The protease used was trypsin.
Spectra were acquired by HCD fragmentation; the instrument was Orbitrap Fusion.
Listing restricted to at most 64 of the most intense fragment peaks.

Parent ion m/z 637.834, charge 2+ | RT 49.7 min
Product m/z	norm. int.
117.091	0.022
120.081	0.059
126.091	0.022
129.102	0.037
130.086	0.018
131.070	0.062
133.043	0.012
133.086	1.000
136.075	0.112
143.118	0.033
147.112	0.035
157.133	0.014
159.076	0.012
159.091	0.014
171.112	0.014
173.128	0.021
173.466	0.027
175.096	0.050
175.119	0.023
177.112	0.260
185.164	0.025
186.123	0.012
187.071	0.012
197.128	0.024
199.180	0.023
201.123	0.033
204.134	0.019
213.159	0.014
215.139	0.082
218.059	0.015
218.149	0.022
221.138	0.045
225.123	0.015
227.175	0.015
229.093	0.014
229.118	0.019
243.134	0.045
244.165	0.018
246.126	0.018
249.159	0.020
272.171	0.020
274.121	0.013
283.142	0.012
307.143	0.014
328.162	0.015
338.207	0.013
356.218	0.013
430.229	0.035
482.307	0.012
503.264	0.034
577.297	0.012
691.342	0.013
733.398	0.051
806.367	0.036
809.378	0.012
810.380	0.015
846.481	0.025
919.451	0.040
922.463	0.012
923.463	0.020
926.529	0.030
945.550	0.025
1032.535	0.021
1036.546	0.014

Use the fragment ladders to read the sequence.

A neutral mass of 1273.653 Da follows from the precursor at m/z 637.834 with charge 2+.

From the C-terminus, the y series, with water plus one proton (19.018) as its origin:
y1 147.112: +128.094 = K
y2 218.149: +71.037 = A
y4 430.229: +212.080 = a gap consistent with D + P
y5 577.297: +147.068 = F
y6 691.342: +114.045 = N
y7 806.367: +115.025 = D
y8 919.451: +113.084 = L/I
y9 1032.535: +113.084 = L/I
Delta (MH+ - last y): 242.13 = a gap consistent with E + L/I, or K + N

From a start of one proton (1.007), the b ions read from the N-terminal end:
b2 243.134: +242.127 = a gap consistent with E + L/I, or K + N
b3 356.218: +113.084 = L/I

Combined: {242.127}LLDNF{212.080}AK. These steps give only the mass of each gap. Mass does not tell L from I, so L stands for either.

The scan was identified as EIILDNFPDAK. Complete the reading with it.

242.127 Da is EI, whose residues add up to 242.127.
212.080 Da is PD, whose residues add up to 212.080.
Whole peptide: calculated 1273.655 Da, measured 1273.653.

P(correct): 0.99
Fragment assignments: immonium F = 120.081, y1-H2O = 129.102, y1-NH3 = 130.086, y1 = 147.112, y2-NH3 = 201.123, a2 = 215.139, y2 = 218.149, b2-H2O = 225.123, b2 = 243.134, b3-H2O = 338.207, b3 = 356.218, y4 = 430.229, y5 = 577.297, y6 = 691.342, y7 = 806.367, y8 = 919.451, y9 = 1032.535